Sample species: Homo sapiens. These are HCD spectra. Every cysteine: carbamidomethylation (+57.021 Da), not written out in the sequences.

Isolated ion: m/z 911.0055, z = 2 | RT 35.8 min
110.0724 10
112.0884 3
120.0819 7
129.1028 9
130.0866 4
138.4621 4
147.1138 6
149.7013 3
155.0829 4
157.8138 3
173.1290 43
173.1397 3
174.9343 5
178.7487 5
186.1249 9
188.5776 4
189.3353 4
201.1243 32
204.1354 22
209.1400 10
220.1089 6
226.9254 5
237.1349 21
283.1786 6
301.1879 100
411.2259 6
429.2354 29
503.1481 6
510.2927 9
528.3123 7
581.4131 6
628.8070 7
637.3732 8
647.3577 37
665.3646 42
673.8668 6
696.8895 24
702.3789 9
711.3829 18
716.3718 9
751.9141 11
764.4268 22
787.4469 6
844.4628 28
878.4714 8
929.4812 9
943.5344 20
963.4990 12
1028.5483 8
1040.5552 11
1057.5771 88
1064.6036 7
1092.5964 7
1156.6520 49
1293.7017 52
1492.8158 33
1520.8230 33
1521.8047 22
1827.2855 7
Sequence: SILDVHVNVGGRSSVPGK - 0.99
Mods: none
Calculated mass: 1819.9904 Da
Precursor mass error: +3.3 ppm
Intensity explained: 81%
Cleavages seen: 12 of 17
Taxon: Homo sapiens
Observed mass: 1819.996 Da
Residues the ladder does not order: S1-I2, L3-D4, G11-S14
Matched peaks:
110.0724 10 imm. H
112.0884 3 imm. R-17
120.0819 7 unassigned
129.1028 9 y1-18
130.0866 4 y1-17
138.4621 4 unassigned
147.1138 6 y1
149.7013 3 unassigned
155.0829 4 PG internal
157.8138 3 unassigned
173.1290 43 a2
173.1397 3 unassigned
174.9343 5 unassigned
178.7487 5 unassigned
186.1249 9 y2-18
188.5776 4 unassigned
189.3353 4 unassigned
201.1243 32 b2
204.1354 22 y2
209.1400 10 VH-28 internal
220.1089 6 unassigned
226.9254 5 unassigned
237.1349 21 VH internal
283.1786 6 y3-18
301.1879 100 y3
411.2259 6 b4-18
429.2354 29 b4
503.1481 6 unassigned
510.2927 9 b5-18
528.3123 7 b5
581.4131 6 unassigned
628.8070 7 unassigned
637.3732 8 a6
647.3577 37 y13^2
665.3646 42 b6
673.8668 6 unassigned
696.8895 24 y14^2
702.3789 9 b14-18^2
711.3829 18 b14^2
716.3718 9 unassigned
751.9141 11 b15-18^2
764.4268 22 b7
787.4469 6 y8
844.4628 28 y9
878.4714 8 b8
929.4812 9 unassigned
943.5344 20 y10
963.4990 12 unassigned
1028.5483 8 unassigned
1040.5552 11 y11-17
1057.5771 88 y11
1064.6036 7 unassigned
1092.5964 7 unassigned
1156.6520 49 y12
1293.7017 52 y13
1492.8158 33 unassigned
1520.8230 33 b15
1521.8047 22 unassigned
1827.2855 7 unassigned